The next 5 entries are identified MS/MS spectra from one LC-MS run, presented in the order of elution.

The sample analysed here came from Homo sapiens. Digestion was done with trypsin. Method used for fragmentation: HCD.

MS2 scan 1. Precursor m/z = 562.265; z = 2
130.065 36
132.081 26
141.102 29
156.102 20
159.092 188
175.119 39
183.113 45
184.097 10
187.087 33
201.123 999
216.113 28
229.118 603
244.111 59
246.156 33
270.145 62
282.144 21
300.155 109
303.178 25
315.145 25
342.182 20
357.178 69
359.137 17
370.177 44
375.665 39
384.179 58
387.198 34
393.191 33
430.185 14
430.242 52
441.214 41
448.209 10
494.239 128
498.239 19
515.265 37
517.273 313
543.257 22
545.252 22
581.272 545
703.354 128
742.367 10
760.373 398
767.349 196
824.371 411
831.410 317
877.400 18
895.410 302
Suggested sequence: DLAGWSTM[Oxidation]AR
Probability correct: 0.99
Lower-ranked matches: none
Calculated mass: 1122.5128 Da
Taxon: Homo sapiens
Peak identities: 159.092 imm(W), 175.119 y1, 201.123 a2, 229.118 b2, 246.156 y2, 282.144 b3-H2O, 300.155 b3, 315.145 AGW internal, 357.178 b4, 375.665 y6-NH3(2+), 384.179 y6(2+), 393.191 y3, 430.242 y4-CH4SO, 448.209 y8(2+), 494.239 y4, 515.265 a5, 517.273 y5-CH4SO, 543.257 b5, 581.272 y5, 703.354 y6-CH4SO, 760.373 y7-CH4SO, 767.349 y6, 824.371 y7, 831.410 y8-CH4SO, 877.400 y8-H2O, 895.410 y8

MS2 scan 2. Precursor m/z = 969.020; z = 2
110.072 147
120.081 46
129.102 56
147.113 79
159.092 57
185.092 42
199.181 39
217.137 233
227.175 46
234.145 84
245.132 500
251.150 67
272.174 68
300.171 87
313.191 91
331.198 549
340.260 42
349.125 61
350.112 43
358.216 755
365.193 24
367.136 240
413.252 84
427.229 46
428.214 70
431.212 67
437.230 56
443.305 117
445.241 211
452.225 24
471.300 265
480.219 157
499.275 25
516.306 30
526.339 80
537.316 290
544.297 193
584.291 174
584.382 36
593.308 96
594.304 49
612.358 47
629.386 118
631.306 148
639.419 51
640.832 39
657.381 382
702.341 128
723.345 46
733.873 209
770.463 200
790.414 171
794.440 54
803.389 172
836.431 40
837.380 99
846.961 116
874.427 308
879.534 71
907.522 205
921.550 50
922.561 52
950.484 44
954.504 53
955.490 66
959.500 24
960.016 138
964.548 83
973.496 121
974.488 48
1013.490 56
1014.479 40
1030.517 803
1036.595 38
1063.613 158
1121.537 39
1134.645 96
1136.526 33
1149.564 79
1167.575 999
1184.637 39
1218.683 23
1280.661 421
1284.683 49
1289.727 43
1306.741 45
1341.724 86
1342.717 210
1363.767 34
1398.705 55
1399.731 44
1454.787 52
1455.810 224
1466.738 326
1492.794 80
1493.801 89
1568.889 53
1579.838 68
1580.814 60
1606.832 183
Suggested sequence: MLLIWLHGVATAGENPSK
Probability correct: 0.99
Lower-ranked matches: none
Calculated mass: 1936.0241 Da
Taxon: Homo sapiens
Peak identities: 110.072 imm(H), 129.102 y1-H2O, 147.113 y1, 159.092 imm(W), 185.092 PS internal, 199.181 LL-CO internal, 217.137 a2, 227.175 LL internal, 234.145 y2, 245.132 b2, 251.150 LH internal, 272.174 IW-CO internal, 300.171 IW internal, 331.198 y3, 340.260 LLI internal, 358.216 b3, 365.193 HGVA internal, 413.252 LIW internal, 427.229 y4-H2O, 428.214 y4-NH3, 437.230 WLH internal, 443.305 a4, 445.241 y4, 471.300 b4, 526.339 LLIW internal, 584.291 y12(2+), 629.386 a5, 631.306 y6, 640.832 y13(2+), 657.381 b5, 702.341 y7, 733.873 y14(2+), 770.463 b6, 790.414 y15(2+), 803.389 y8, 846.961 y16(2+), 874.427 y9, 907.522 b7, 955.490 y10-H2O, 960.016 parent-H2O(2+), 964.548 b8, 973.496 y10, 1013.490 y11-NH3, 1030.517 y11, 1063.613 b9, 1134.645 b10, 1149.564 y12-H2O, 1167.575 y12, 1280.661 y13, 1306.741 b12, 1363.767 b13, 1466.738 y14, 1492.794 b14, 1493.801 b14+i, 1606.832 b15

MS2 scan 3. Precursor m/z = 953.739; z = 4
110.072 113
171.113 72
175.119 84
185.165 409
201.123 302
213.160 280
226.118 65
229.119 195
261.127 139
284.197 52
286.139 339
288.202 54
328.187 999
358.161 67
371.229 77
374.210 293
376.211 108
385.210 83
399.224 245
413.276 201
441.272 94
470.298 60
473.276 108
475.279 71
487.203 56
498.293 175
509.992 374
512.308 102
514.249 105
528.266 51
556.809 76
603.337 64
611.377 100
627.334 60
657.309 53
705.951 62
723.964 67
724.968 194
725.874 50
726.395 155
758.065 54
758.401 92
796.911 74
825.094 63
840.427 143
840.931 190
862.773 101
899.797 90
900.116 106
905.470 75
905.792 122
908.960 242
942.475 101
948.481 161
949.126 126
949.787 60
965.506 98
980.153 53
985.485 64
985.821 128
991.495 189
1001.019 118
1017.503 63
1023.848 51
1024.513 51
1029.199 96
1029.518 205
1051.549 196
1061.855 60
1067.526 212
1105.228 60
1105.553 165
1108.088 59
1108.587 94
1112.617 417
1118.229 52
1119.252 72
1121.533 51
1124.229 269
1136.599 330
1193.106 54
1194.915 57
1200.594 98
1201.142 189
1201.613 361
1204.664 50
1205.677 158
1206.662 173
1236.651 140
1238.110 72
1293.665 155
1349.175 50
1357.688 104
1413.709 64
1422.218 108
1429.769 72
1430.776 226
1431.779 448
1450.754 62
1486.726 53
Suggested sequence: LVDIGLDLEEQNAEGLTALHSAAGGSHPDC[Carbamidomethyl]VQLLLR
Probability correct: 0.90
Lower-ranked matches: none
Calculated mass: 3810.9211 Da
Taxon: Homo sapiens
Peak identities: 110.072 imm(H), 175.119 y1, 185.165 a2, 213.160 b2, 284.197 IGL internal, 286.139 DIG internal, 288.202 y2, 328.187 b3, 358.161 DLE internal, 385.210 VDIG internal, 399.224 DIGL internal, 413.276 a4, 441.272 b4, 470.298 a5, 487.203 DLEE internal, 498.293 b5, 611.377 b6, 726.395 b7, 758.401 y22(3+), 825.094 y24(3+), 840.931 y16(2+), 905.792 y26(3+), 1029.518 y29(3+), 1105.553 y31(3+), 1108.587 y21(2+), 1193.106 y23-NH3(2+), 1200.594 y34(3+), 1201.613 y23(2+), 1238.110 b25(2+), 1349.175 y26-H2O(2+), 1413.709 y27-H2O(2+)

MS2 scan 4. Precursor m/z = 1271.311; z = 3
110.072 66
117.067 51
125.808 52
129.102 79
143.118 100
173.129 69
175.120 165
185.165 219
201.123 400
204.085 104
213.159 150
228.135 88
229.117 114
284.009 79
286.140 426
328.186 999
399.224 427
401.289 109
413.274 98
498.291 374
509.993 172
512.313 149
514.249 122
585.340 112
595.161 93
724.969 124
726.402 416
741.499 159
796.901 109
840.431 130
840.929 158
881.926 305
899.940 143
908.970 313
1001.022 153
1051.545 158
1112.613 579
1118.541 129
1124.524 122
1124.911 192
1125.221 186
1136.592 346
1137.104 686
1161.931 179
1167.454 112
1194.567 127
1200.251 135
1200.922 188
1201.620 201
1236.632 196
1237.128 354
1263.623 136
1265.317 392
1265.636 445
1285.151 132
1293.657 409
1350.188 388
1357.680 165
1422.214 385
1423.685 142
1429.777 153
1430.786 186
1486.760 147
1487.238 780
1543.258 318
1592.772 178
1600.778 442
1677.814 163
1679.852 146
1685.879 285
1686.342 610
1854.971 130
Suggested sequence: LVDIGLDLEEQNAEGLTALHSAAGGSHPDC[Carbamidomethyl]VQLLLR
Probability correct: 0.90
Lower-ranked matches: none
Calculated mass: 3810.9211 Da
Taxon: Homo sapiens
Peak identities: 110.072 imm(H), 175.120 y1, 185.165 a2, 201.123 DI-CO internal, 213.159 b2, 228.135 VQ internal, 229.117 DI internal, 286.140 DIG internal, 328.186 b3, 399.224 DIGL internal, 401.289 y3, 498.291 b5, 726.402 b7, 741.499 y6, 840.929 y16(2+), 1136.592 b22-H2O(2+), 1137.104 y22(2+), 1201.620 y23(2+), 1237.128 y24(2+), 1265.317 parent-H2O(3+), 1265.636 parent-NH3(3+), 1285.151 y25-H2O(2+), 1350.188 b27(2+), 1487.238 y28(2+), 1592.772 y30-NH3(2+), 1677.814 y32-NH3(2+), 1686.342 y32(2+)

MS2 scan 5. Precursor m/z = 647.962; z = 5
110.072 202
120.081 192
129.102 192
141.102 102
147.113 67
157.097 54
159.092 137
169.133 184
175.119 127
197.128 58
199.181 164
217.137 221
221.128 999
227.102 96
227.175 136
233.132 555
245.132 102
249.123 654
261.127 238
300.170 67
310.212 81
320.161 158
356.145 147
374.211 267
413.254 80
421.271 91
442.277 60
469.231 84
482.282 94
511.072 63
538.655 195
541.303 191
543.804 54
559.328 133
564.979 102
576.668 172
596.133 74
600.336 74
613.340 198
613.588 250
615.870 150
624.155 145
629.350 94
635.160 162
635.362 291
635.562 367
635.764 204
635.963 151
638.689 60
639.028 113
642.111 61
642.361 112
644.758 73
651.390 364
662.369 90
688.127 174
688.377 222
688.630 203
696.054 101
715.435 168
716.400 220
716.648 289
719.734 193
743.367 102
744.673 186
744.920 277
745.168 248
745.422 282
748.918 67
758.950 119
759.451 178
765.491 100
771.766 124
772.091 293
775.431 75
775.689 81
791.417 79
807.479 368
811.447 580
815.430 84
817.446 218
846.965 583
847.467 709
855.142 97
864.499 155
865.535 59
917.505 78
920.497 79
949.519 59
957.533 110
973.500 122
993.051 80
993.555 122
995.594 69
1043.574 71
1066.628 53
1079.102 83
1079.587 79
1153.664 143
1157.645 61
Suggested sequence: M[Oxidation]LLIWLHGVATAGENPSKALFEGLVAIGRR
Probability correct: 0.99
Lower-ranked matches: none
Calculated mass: 3234.7700 Da
Taxon: Homo sapiens
Peak identities: 110.072 imm(H), 120.081 imm(F), 159.092 imm(W), 175.119 y1, 197.128 b2-CH4SO, 233.132 a2, 261.127 b2, 310.212 b3-CH4SO, 374.211 b3, 413.254 LIW internal, 421.271 y8(2+), 538.655 y15(3+), 559.328 y10(2+), 576.668 y16(3+), 615.870 y11(2+), 635.160 parent-CH4SO(5+), 635.362 parent-CH4SO(5+)+i, 635.562 parent-CH4SO(5+)+2i, 635.764 parent-CH4SO(5+)+3i, 638.689 y18(3+), 639.028 y18(3+)+i, 651.390 y12(2+), 662.369 y19(3+), 696.054 y20(3+), 715.435 y13(2+), 719.734 y21(3+), 758.950 y14(2+), 759.451 y14(2+)+i, 771.766 y23(3+), 807.479 y15(2+), 817.446 y24(3+), 855.142 y25(3+), 864.499 y16(2+), 957.533 y18(2+), 993.051 y19(2+), 993.555 y19(2+)+i, 1043.574 y20(2+), 1079.102 y21(2+)